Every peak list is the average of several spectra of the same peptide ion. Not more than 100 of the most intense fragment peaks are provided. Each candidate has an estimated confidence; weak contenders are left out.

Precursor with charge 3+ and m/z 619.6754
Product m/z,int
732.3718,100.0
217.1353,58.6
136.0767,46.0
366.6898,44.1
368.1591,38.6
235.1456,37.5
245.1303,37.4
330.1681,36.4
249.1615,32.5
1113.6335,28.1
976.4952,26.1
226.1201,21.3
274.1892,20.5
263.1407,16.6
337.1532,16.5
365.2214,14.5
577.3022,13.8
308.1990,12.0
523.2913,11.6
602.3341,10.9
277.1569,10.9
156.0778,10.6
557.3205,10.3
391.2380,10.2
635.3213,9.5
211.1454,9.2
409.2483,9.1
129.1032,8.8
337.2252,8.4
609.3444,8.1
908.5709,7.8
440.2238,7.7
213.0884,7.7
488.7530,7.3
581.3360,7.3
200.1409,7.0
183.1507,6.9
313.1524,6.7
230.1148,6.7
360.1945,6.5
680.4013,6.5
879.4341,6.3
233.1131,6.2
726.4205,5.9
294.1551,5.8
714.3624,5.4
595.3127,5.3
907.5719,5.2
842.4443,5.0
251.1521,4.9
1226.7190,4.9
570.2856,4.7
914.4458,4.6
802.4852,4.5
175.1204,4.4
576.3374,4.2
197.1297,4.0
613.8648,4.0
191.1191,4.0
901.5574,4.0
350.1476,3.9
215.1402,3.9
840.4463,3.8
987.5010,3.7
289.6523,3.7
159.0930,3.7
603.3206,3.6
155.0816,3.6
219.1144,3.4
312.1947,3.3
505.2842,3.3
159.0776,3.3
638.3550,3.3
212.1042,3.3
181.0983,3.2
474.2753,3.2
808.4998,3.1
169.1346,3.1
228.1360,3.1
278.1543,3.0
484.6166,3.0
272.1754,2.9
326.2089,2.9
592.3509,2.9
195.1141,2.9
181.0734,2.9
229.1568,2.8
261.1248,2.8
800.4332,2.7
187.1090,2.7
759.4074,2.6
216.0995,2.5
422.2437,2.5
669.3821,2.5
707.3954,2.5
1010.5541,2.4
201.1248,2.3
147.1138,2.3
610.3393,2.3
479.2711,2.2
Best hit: YIEPQLPDVATLKDVR
Chance of being right: 99%
Mods: none
Calculated monoisotopic mass: 1856.0044 Da
What each peak is: 136.08 [Y immonium] | 249.16 [a2] | 1113.63 [y10] | 274.19 [y2] | 277.16 [b2] | 557.32 [y10++] | 726.42 [y13++] | 1226.72 [y11] | 802.49 [y7] | 175.12 [y1] | 613.86 [y11++] | 901.56 [y8] | 484.62 [y13+++] | 195.11 [y3++] | 669.38 [y12-NH3++]

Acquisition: The biological source of the sample is Escherichia coli. Ion dissociation was performed by HCD.